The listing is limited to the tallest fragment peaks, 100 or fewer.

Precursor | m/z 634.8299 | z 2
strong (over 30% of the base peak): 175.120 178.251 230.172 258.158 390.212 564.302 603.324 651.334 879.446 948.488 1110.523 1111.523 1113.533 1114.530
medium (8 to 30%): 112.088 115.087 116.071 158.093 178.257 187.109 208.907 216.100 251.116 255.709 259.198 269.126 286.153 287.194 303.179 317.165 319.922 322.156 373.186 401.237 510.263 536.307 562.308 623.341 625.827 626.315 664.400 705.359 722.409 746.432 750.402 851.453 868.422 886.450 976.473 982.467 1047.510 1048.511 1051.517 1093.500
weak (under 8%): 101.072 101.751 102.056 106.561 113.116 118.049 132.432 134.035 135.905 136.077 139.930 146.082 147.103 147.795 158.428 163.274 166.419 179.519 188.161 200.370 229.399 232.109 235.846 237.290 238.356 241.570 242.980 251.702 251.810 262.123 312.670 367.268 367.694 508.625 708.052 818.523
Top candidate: (tmt)-GNYSVESQR (firm)
Modified residues: a TMT 6/10/11-plex tag on the N-terminus
Elemental formula: C50[13C]4H86N15[15N]O19
Monoisotopic mass: 1267.6360 Da
Error: +7.3 ppm
Matched intensity: 39%
Cleavages seen: 8 of 8
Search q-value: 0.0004
Protein match: Metal-dependent carboxypeptidase (Dhaf_2889, B8FXJ3)
Protein positions: 203-211
Species: Desulfitobacterium hafniense
Order not shown by the fragments: none
Interpreted peaks: 101.072 is immonium Q, 102.056 is immonium E, 112.088 is immonium R-NH3, 136.077 is immonium Y, 158.093 is y1-NH3, 175.120 is y1, 230.172 is tag ion, 259.198 is a1, 286.153 is y2-NH3, 287.194 is b1, 303.179 is y2, 373.186 is y3-NH3, 390.212 is y3, 401.237 is b2, 536.307 is a3, 564.302 is b3, 623.341 is a4, 625.827 is precursor-H2O(2+), 626.315 is precursor-NH3(2+), 651.334 is b4, 705.359 is y6, 722.409 is a5, 750.402 is b5, 851.453 is a6, 868.422 is y7, 879.446 is b6, 982.467 is y8

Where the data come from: This one is from Desulfitobacterium hafniense DCB-2. Sample details: strain: DCB-2; material: cells; extract: OFF-Gel peptide fraction; fraction: 07. Cleaved with trypsin. Instrument used: Orbitrap Fusion Lumos. Fragmentation used: HCD.